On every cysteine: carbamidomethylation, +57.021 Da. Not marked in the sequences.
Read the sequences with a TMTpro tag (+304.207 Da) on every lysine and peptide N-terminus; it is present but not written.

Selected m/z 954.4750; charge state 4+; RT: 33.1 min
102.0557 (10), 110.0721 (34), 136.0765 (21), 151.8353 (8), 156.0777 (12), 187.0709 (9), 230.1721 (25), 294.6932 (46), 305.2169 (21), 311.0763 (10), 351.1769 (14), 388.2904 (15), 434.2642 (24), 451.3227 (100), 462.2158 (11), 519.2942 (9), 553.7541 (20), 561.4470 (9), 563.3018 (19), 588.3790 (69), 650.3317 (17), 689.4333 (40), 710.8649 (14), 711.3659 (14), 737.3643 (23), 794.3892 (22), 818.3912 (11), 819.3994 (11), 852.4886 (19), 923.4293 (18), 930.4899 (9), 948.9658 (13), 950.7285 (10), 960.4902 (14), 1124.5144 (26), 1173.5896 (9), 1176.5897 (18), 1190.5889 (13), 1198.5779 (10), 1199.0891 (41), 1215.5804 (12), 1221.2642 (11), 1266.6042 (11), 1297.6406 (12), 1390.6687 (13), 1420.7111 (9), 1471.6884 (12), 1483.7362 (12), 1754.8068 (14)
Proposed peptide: EESSGEGSGVEILANRPYTDGPGGNGQYTHK
ID confidence: 99%
Modified residues: only the fixed ones; Formula: C150[13C]14H254N42[15N]4O58; Calculated mass: 3813.8691 Da; Precursor mass error: +0.5 ppm; Bond coverage: 14 of 30; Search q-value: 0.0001; Source protein: Membrane-associated phosphatidylinositol transfer protein 1 (Pitpnm1, O35954); Neutral mass: 3813.871 Da; Residues whose order the peaks leave open: G7-G9, V10-R16, P17-D20, G21-N25, G26-Q27
Fragment annotation:
Imm-E: 102.06
Imm-H: 110.07
Imm-Y: 136.08
int. GE: 187.07
y2++: 294.69
whole tag: 305.22
b1: 434.26
y1: 451.32
y6++: 519.29
b2: 563.30
y2: 588.38
b3: 650.33
y3: 689.43
b4: 737.36
b5: 794.39
y4: 852.49
b6: 923.43
b16++: 960.49
b9: 1124.51
b20++: 1198.58
b22-H2O++: 1266.60

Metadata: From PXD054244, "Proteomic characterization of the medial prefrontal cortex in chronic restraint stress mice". Species of origin: Mus musculus. Experimental condition: material: medial prefrontal cortex. Proteolytic enzyme: trypsin. Measurements were performed with Orbitrap Fusion Lumos as the instrument.